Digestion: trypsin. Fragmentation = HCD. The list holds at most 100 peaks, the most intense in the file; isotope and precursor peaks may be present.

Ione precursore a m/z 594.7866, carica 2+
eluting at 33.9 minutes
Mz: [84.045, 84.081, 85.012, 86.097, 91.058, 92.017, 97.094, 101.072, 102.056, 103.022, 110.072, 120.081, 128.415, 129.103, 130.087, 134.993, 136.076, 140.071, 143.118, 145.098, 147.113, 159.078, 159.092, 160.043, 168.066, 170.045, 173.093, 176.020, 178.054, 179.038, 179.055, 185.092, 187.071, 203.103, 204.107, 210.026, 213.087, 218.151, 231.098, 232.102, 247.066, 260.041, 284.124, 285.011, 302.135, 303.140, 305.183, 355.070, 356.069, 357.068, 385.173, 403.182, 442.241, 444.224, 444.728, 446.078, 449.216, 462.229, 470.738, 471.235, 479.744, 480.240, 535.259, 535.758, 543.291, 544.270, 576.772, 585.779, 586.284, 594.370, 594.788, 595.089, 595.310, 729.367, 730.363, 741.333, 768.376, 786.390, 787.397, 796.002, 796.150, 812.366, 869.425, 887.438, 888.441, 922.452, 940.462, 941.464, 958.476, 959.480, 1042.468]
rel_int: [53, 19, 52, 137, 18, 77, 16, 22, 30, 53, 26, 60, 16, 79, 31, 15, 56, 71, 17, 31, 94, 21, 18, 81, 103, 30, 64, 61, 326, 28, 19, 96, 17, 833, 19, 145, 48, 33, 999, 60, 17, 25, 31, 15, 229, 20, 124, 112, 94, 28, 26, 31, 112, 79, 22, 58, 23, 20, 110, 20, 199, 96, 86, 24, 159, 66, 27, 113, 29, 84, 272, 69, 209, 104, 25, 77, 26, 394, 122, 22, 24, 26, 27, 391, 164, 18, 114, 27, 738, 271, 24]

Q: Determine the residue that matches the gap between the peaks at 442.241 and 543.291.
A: The match is threonine (T): gap 101.050, residue mass 101.048.

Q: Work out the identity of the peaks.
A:
- 147.11: y1 +K
- 218.15: y2 +A
- 305.18: y3 +S
- 442.24: y4 +H
- 543.29: y5 +T
- 729.37: y6 +W
- 786.39: y7 +G
- 887.44: y8 +T
- 444.22: y8(2+)
- 958.48: y9 +A
- 479.74: y9(2+)
- 544.27: y10(2+) +E
- 231.10: b2 +TE
- 302.14: b3 +A
- 403.18: b4 +T
- 1042.47: b10
- 129.10: y1-H2O
- 130.09: y1-NH3
- 768.38: y7-H2O
- 869.43: y8-H2O
- 940.46: y9-H2O
- 470.74: y9-H2O(2+)
- 535.26: y10-H2O(2+)
- 213.09: b2-H2O
- 284.12: b3-H2O
- 385.17: b4-H2O
- 203.10: a2
- 585.78: precursor-H2O(2+)
- 594.79: precursor(2+)
- 145.10: AT-CO internal
- 159.08: TG internal
- 173.09: AT internal
- 84.05: E-H2O immonium
- 84.08: K-NH3 immonium
- 102.06: E immonium
- 110.07: H immonium
- 159.09: W immonium
- 204.11: a2 13C
- 232.10: b2 13C
- 303.14: b3 13C
- 444.73: y8(2+) 13C
- 471.24: y9-H2O(2+) 13C
- 535.76: y10-H2O(2+) 13C
- 586.28: precursor-H2O(2+) 13C
- 787.40: y7 13C
- 888.44: y8 13C
- 941.46: y9-H2O 13C
- 959.48: y9 13C

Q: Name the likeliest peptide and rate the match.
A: TEATGWTHSAK - confident

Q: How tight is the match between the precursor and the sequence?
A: The expected m/z is 594.7858, making the error +1.3 ppm.

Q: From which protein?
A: Lysyl oxidase homolog 3 (LOXL3, P58215), residues 89 to 99.

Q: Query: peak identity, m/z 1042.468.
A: The ion at m/z 1042.468 is b10, corresponding to the first 10 residues (TEATGWTHSA), charge 1+.